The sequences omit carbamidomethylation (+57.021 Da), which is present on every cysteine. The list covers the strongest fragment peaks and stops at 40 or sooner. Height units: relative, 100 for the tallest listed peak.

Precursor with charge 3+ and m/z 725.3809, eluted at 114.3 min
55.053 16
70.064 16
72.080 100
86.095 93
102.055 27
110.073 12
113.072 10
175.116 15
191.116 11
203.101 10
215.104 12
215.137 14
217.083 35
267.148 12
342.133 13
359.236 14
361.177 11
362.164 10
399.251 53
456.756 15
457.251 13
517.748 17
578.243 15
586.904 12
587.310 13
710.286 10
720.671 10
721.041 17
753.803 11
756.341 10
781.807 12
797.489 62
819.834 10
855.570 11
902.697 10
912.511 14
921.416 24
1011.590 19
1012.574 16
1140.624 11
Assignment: SEVDFETLLEVDPEVIAIR
Confidence: secure
Modifications: none | Formula: C97H156N22O34 | Calculated monoisotopic mass: 2173.1154 Da | Mass error: +2.5 ppm | Matched intensity: 64% | Cleavages seen: 9 of 18 | Protein: ABC transporter substrate-binding protein (HFX_1692, I3R588) | Location: 294-312 | Taxon: Haloferax mediterranei | Measured neutral mass: 2173.121 Da | Order not fixed by the main ion series: S1-E2, V3-F5, E6-L8, P13-I16, A17-I18
Explained peaks:
ion	m/z
y_1 +R	175.116
y_3 +AI	359.236
y_7	797.489
y_7²⁺	399.251
y_8 +D	912.511
y_8²⁺	456.756
y_9 +V	1011.590
y_10 +E	1140.624
b_2 +SE	217.083
b_5 +VDF	578.243
b_8 +ETL	921.416
int(TL)	215.137
imm. P	70.064
imm. V	72.080
imm. L/I	86.095
imm. E	102.055

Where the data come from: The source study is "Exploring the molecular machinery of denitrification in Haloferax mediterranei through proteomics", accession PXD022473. This one is from Haloferax mediterranei ATCC 33500. Recorded for this sample: strain: R-4 (ATCC 33500); material: membrane fraction (detergent micelles); genotype: wild type; treatment: anaerobic with 50 mM nitrate (denitrifying); time: 6 days anaerobic incubation; medium: 20% salt water with 0.5% yeast extract; extract: Triton X-100 solubilised membrane proteins; method: reversed-phase peptide LC, positive ESI QTOF, Auto MS/MS. The protease used was trypsin. MS2 fragmentation method: CID.